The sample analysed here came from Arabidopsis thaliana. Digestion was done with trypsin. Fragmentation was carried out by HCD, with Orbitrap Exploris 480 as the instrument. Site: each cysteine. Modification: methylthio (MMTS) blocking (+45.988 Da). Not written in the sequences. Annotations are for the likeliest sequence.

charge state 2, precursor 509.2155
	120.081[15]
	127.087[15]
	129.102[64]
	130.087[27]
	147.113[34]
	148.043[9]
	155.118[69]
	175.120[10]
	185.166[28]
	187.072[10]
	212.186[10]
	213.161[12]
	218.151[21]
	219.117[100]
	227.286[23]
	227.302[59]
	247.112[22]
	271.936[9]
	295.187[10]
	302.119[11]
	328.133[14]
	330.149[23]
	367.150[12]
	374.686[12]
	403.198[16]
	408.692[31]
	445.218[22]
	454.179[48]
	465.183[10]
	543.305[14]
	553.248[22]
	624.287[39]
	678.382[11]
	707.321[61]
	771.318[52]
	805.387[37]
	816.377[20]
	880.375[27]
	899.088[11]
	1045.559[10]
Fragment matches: 147.113 y1 | 218.151 y2 | 367.150 y3 | 454.179 y4 | 553.248 y5 | 624.287 y6 | 771.318 y7 | 247.112 b2 | 465.183 b4 | 129.102 y1-H2O | 130.087 y1-NH3 | 707.321 y7-CH4SO | 330.149 b3-CH4SO | 219.117 a2
Possible identities:
  M(ox)VM(ox)AVSCAK (99%)
Formula: C39H72N10O13S4
Calculated mass: 1016.4163 Da
Explained intensity: 51%